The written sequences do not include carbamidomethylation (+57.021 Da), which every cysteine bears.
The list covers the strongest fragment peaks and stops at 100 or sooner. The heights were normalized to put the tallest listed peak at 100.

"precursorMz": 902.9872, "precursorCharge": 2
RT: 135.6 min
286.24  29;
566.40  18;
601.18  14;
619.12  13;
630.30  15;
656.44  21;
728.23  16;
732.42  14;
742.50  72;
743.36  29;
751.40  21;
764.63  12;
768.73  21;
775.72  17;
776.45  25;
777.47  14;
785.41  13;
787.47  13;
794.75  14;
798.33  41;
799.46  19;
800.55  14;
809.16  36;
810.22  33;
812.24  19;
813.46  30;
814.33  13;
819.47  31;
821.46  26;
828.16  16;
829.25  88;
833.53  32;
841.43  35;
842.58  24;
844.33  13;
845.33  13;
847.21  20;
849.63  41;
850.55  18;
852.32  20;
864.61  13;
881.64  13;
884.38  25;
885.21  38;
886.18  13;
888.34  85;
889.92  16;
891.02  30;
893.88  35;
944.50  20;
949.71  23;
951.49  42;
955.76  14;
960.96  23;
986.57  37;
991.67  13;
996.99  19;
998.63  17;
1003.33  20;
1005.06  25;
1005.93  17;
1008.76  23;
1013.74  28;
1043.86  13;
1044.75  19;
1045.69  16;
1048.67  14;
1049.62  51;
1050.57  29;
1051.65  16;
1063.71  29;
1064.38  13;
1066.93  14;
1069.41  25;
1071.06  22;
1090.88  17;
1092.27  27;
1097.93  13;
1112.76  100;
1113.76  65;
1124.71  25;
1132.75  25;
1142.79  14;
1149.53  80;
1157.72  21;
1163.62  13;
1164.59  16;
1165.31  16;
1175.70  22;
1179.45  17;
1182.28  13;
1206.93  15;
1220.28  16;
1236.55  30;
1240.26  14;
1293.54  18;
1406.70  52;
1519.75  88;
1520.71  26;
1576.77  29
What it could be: {"STVDQVKDLYSGLIGPL": "near certain"}
Mods: none
Molecular formula: C81H133N19O27
Calculated mass: 1803.9618 Da
Error: -1.1 ppm
Intensity explained: 21%
Bonds covered: 9 of 16
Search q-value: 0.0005
From protein: Ceruloplasmin (CP, P00450)
Protein positions: 881-897
Stretches of unproven order: S1-T2, V3-V6, K7-L9, P16-L17
What each peak is:
286.24: y3 +GPL
656.44: y7
819.47: y8 +Y
1175.70: y11 +KDL
809.16: y15++
630.30: b6
986.57: b9 +KDL
1149.53: b10 +Y
1236.55: b11 +S
1293.54: b12 +G
1406.70: b13 +L
1519.75: b14 +I
1576.77: b15 +G
893.88: precursor-H2O++
1520.71: b14 isotope

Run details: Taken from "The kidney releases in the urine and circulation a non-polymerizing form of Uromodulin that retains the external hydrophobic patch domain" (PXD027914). The sample was sourced from Homo sapiens. Digestion of the proteins employed chymotrypsin. MS2 fragmentation method: CID. MS2 resolution: low (0.5 m/z tolerance).